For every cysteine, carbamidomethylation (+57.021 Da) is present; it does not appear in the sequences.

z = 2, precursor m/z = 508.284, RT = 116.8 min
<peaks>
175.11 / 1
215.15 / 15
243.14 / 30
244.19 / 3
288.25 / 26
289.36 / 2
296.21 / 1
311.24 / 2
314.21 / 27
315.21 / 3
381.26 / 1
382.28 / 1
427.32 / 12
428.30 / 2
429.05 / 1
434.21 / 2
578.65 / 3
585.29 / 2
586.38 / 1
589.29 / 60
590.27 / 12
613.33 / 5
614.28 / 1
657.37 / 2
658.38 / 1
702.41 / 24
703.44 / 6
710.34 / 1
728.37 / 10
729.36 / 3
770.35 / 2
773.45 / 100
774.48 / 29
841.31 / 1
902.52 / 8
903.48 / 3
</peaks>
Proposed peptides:
1. IEALWDLR - 99%
Mods: none | Elemental formula: C47H74N12O13 | Theoretical neutral mass: 1014.5498 Da | Share of listed intensity explained: 93% | Bonds covered: 7 of 7 | Precursor neutral mass: 1014.553 Da | Residues whose order the peaks leave open: none
Explained peaks: {"175.11": "y(1)+", "288.25": "y(2)+", "589.29": "y(4)+", "702.41": "y(5)+", "773.45": "y(6)+", "902.52": "y(7)+", "243.14": "b(2)+", "314.21": "b(3)+", "427.32": "b(4)+", "613.33": "b(5)+", "728.37": "b(6)+", "296.21": "b(3)-H2O+", "710.34": "b(6)-H2O+", "215.15": "a(2)+", "428.30": "b(4)+ M+1", "590.27": "y(4)+ M+1", "614.28": "b(5)+ M+1", "703.44": "y(5)+ M+1", "729.36": "b(6)+ M+1", "774.48": "y(6)+ M+1", "903.48": "y(7)+ M+1"}

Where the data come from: Conditions of this sample: organism: Bdellovibrio bacteriovorus; material: cells; extract: sucrose gradient top fraction (soluble cytosolic proteins); method: LTQ Orbitrap Velos, CID, 120 min stepped gradient. For digestion, trypsin was used. Fragmentation by CID. Fragments were measured at unit resolution, so match them within 0.5 m/z.